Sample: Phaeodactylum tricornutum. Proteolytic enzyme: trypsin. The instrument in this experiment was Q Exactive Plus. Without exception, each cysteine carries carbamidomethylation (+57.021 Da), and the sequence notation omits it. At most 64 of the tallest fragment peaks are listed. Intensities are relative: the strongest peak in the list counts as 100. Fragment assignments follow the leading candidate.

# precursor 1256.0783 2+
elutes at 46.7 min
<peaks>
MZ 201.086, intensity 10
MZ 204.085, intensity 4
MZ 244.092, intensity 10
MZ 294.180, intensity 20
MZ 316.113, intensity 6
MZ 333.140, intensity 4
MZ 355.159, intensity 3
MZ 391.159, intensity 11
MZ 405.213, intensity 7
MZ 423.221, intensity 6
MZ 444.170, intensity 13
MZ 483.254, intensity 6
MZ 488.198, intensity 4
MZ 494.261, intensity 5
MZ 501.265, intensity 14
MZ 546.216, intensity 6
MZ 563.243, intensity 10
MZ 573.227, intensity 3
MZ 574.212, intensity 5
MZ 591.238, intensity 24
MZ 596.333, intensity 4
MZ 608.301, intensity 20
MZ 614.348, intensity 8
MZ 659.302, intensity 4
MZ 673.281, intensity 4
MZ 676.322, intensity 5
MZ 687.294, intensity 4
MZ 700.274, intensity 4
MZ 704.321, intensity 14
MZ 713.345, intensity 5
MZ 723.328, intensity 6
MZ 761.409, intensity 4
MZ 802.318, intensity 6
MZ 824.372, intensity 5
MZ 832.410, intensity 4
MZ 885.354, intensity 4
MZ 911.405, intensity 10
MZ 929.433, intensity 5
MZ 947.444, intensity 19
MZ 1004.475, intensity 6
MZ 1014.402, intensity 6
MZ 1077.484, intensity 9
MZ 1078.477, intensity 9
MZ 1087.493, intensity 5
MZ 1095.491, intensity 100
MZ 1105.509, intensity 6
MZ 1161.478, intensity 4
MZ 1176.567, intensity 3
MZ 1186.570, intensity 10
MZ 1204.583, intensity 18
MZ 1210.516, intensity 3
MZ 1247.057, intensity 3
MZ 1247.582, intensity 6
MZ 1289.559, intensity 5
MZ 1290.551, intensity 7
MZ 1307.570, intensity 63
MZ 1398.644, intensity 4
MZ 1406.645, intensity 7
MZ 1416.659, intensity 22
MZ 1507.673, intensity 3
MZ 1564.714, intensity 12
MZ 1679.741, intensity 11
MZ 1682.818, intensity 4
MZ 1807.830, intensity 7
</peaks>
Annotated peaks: 294.180 (y2 +FK); 423.221 (y3 +E); 494.261 (y4 +A); 608.301 (y5 +N); 723.328 (y6 +D); 824.372 (y7 +T); 911.405 (y8 +S); 1095.491 (y10 +PS); 1210.516 (y11 +D); 1307.570 (y12 +P); 1406.645 (y13 +V); 1507.673 (y14 +T); 1564.714 (y15 +G); 1679.741 (y16 +D); 1807.830 (y17 +K); 201.086 (b2 +AE); 316.113 (b3 +D); 444.170 (b4 +Q); 591.238 (b5 +F); 704.321 (b6 +L); 832.410 (b7 +K); 947.444 (b8 +D); 1004.475 (b9 +G); 1105.509 (b10 +T); 1204.583 (b11 +V); 1416.659 (b13 +PD); 405.213 (y3-H2O); 1077.484 (y10-H2O); 1289.559 (y12-H2O); 1290.551 (y12-NH3); 573.227 (b5-H2O); 574.212 (b5-NH3); 687.294 (b6-NH3); 929.433 (b8-H2O); 1087.493 (b10-H2O); 1186.570 (b11-H2O); 1398.644 (b13-H2O); 563.243 (a5); 676.322 (a6); 1247.057 (precursor-H2O++); 244.092 (internal DQ); 391.159 (internal DQF); 488.198 (internal PSSTD)
Top hit: AEDQFLKDGTVPDPSSTDNAEFK [secure, 99%]
Modifications: none
Calculated mass: 2510.1449 Da
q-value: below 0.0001
From protein: Adenosylhomocysteinase (PHATRDRAFT_18319, B7FT14)
Position in protein: 150-172
Protein's organism: Phaeodactylum tricornutum
Residues the ladder does not order: A1-E2, P14-S15, F22-K23